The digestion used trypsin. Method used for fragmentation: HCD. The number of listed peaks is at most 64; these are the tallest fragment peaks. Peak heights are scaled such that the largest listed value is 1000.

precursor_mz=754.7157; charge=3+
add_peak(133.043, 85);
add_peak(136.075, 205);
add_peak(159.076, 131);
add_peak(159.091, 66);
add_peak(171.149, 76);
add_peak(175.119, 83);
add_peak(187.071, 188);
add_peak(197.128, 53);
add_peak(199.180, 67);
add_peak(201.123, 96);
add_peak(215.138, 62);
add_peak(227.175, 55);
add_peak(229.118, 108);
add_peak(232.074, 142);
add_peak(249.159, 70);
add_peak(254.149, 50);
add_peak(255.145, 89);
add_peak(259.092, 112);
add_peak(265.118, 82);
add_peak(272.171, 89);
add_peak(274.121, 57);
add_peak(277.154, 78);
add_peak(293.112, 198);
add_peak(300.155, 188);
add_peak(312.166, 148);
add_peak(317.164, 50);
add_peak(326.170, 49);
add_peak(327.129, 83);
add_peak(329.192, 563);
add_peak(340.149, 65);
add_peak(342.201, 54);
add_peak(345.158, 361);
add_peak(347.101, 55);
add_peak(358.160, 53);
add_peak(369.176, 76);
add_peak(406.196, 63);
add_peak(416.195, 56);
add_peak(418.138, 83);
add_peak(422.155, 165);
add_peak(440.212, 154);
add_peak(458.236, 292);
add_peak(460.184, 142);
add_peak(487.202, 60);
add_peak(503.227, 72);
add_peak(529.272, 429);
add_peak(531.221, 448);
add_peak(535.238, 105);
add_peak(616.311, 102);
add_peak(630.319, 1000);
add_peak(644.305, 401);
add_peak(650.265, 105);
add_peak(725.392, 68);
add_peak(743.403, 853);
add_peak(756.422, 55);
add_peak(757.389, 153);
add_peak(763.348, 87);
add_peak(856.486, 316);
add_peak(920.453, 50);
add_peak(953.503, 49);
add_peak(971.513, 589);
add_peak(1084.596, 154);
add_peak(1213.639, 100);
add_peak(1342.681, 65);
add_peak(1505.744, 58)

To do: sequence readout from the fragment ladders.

The neutral mass calculated from the precursor m/z 754.7157 and charge 3+ is 2261.125 Da.

y series, read from the C-terminus, starting from water plus a proton (19.018):
y1 175.119: +156.101 = R
y2 272.171: +97.052 = P
y3 329.192: +57.021 = G
y4 458.236: +129.044 = E
y5 529.272: +71.036 = A
y6 630.319: +101.047 = T
y7 743.403: +113.084 = L/I
y8 856.486: +113.083 = L/I
y9 971.513: +115.027 = D
y10 1084.596: +113.083 = L/I
y11 1213.639: +129.043 = E
y12 1342.681: +129.042 = E
y13 1505.744: +163.063 = Y
Difference between MH+ and the last y ion: 756.39 = a stretch that the mass alone does not identify

b series read N-terminus first; origin at a proton (1.007):
b ion 187.071: +186.064 = perhaps W, or A + D, or E + G (order unknown)
b ion 300.155: +113.084 = L/I
b ion 460.184: +160.029 = C(+57.02)
b ion 531.221: +71.037 = A
b ion 644.305: +113.084 = L/I
b ion 757.389: +113.084 = L/I
b ion 920.453: +163.064 = Y

These steps get as far as [186.064 Da]LC(cam)ALLYEELDLLTAEGPR, leaving the gaps open. L is written for L/I.

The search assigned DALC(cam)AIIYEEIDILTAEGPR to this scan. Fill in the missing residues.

- DA: calculated 186.064, observed 186.064
Whole peptide: calculated 2261.125 Da, measured 2261.125.

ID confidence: 0.99
Peaks accounted for:
- 133.04: imm. C(cam)
- 136.08: imm. Y
- 159.08: a2
- 175.12: y1
- 187.07: b2
- 197.13: internal LT-18
- 199.18: internal II-28
- 201.12: internal ID-28
- 215.14: internal LT
- 227.18: internal II
- 229.12: internal ID
- 232.07: internal C(cam)A
- 249.16: internal IY-28
- 255.15: y2-17
- 259.09: internal EE
- 265.12: internal YE-28
- 272.17: y2
- 274.12: internal LC(cam)
- 277.15: internal IY
- 293.11: internal YE
- 300.16: b3
- 312.17: y3-17
- 329.19: y3
- 340.15: internal EID-18
- 342.20: internal IDI
- 345.16: internal ALC(cam)
- 358.16: internal EID
- 406.20: internal IYE
- 416.20: internal ALC(cam)A
- 422.16: internal YEE
- 458.24: y4
- 460.18: b4
- 487.20: internal EEID
- 503.23: a5
- 529.27: y5
- 531.22: b5
- 535.24: internal IYEE
- 616.31: a6
- 630.32: y6
- 644.31: b6
- 725.39: y7-18
- 743.40: y7
- 757.39: b7
- 856.49: y8
- 920.45: b8
- 953.50: y9-18
- 971.51: y9
- 1084.60: y10
- 1213.64: y11
- 1342.68: y12
- 1505.74: y13